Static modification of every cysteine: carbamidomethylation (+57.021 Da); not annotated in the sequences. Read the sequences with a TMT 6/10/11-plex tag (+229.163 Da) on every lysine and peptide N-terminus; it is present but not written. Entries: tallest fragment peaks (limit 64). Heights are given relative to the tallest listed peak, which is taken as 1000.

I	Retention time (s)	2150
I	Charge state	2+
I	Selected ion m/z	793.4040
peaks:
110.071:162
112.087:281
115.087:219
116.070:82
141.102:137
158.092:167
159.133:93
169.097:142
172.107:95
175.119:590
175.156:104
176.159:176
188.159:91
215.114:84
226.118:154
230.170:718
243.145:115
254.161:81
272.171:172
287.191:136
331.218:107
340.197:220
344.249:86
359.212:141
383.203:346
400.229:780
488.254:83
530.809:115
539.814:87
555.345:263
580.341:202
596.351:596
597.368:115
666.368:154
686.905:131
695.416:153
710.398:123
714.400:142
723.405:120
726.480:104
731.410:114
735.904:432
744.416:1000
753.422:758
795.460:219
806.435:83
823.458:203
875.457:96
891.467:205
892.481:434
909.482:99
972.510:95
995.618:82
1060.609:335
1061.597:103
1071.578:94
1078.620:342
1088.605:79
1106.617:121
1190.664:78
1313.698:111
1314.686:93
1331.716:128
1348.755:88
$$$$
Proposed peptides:
1) GGPRPES[Phospho]PVPAGR, 0.99
Modifications: phosphorylation on S7
Elemental formula: C62[13C]4H110N20[15N]O22P
Monoisotopic mass: 1584.7976 Da
Share of listed intensity explained: 47%
Protein's organism: Homo sapiens
Measured neutral mass: 1584.793 Da
Peaks accounted for:
112.087	imm. R-NH3
158.092	y1-NH3+
175.119	y1+
215.114	y2-NH3+
226.118	PAG internal
230.170	intact tag
287.191	b1+
383.203	y4-NH3+
400.229	y4+
580.341	b4-NH3+
596.351	y6+
597.368	b4+
744.416	precursor-H3PO4++
806.435	b6-NH3+
823.458	b6+
891.467	y9-H3PO4+
892.481	b7-H3PO4+
1088.605	b9-H3PO4+

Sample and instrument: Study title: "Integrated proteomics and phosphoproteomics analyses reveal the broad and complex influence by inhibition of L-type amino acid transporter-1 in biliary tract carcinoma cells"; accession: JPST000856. Species sampled: Homo sapiens. Digestion was done with trypsin. The measurements were made on Q Exactive.